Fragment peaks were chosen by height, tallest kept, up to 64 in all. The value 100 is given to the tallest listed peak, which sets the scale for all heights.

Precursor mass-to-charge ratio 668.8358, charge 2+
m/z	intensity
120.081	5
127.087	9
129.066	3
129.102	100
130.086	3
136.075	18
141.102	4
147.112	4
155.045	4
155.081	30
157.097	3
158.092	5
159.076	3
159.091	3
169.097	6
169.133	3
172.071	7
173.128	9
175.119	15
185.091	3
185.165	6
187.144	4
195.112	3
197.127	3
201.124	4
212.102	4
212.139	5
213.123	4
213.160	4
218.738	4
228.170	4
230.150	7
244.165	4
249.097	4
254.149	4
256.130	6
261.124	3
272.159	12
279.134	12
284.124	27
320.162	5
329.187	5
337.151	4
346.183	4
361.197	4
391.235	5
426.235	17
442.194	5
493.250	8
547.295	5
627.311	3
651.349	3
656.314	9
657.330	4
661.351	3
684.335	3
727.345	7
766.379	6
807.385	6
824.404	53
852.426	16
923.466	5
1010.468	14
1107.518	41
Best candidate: TKPGEPAYFGNR
ID confidence: confident
Alternatives: n/a
Modified residues: none; Theoretical neutral mass: 1335.6571 Da; Error: -0.1 ppm; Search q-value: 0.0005; Stretches of unproven order: T1-K2, G4-E5, G10-N11
Fragment ions: immonium F (120.08); immonium Y (136.08); y1-NH3+ (158.09); y1+ (175.12); b2-H2O+ (212.14); b2-NH3+ (213.12); b2+ (230.15); int(PGE) (284.12); y3+ (346.18); y4+ (493.25); y5+ (656.31); y6+ (727.35); y7-NH3+ (807.39); y7+ (824.40); y9+ (1010.47); y10+ (1107.52)

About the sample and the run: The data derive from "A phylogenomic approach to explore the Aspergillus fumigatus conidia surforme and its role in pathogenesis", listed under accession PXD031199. Experimental condition: material: conidial surface peptides (trypsin shaving); medium: potato dextrose agar. Enzymatic digestion was performed using trypsin. Instrument for these spectra: Q Exactive HF.